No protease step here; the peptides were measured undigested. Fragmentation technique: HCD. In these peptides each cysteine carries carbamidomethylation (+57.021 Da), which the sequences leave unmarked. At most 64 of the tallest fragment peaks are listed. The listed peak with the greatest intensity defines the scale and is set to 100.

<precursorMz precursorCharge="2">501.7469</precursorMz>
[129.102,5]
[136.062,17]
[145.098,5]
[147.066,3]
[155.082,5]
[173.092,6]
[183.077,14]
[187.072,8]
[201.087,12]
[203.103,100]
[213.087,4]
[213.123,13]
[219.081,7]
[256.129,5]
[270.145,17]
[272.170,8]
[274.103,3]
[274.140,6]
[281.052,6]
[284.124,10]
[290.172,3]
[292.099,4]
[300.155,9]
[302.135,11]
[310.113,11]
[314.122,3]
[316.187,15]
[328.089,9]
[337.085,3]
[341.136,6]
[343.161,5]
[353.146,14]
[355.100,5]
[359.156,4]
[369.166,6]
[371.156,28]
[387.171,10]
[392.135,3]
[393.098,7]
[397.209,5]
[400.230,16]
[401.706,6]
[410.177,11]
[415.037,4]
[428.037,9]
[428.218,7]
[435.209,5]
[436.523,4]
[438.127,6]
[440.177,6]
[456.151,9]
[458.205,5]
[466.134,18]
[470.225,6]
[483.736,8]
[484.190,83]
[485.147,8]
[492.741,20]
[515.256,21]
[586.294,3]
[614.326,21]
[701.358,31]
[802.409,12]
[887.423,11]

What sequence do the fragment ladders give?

Precursor (2+) at m/z 501.7469: neutral mass 1001.479 Da.

Stepping through the y ions from the C-terminus, beginning from water plus a proton (19.018):
y2 272.170: +253.152 = perhaps P + R (order unknown)
y3 400.230: +128.060 = Q
y4 515.256: +115.026 = D
y5 614.326: +99.070 = V
y6 701.358: +87.032 = S
y7 802.409: +101.051 = T
How far from the last y ion to MH+? 200.08 = perhaps A + E (order unknown)

b-ion series, N-terminus onward, starting at 1.007 (a proton):
b2 201.087: +200.080 = perhaps A + E (order unknown)
b3 302.135: +101.048 = T
b 887.423: +585.288 = an unassigned stretch
Interval from the last b ion to the full peptide (MH+ less H2O): 97.05 = P

b 887.423 plus y 272.170 differs from the neutral mass plus two protons by 156.10 = R

Combined: [200.080]TSVDQRP. These steps give only the mass of each gap.

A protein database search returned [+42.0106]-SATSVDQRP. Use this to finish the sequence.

- [+42.0106]-SA: calculated 200.080, observed 200.080
The whole peptide comes to 1001.478 Da, against 1001.479 measured.

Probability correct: 0.99
Assigned peaks:
ion	m/z
a2	173.092
b2-H2O	183.077
b2	201.087
y2	272.170
a3	274.140
b3-H2O	284.124
b3	302.135
VDQ internal	343.161
b4-H2O	371.156
y3	400.230
y7(2+)	401.706
y8-H2O(2+)	428.218
b8-H2O(2+)	435.209
b5-H2O	470.225
precursor-H2O(2+)	492.741
y4	515.256
y5	614.326
y6	701.358
y7	802.409
b8	887.423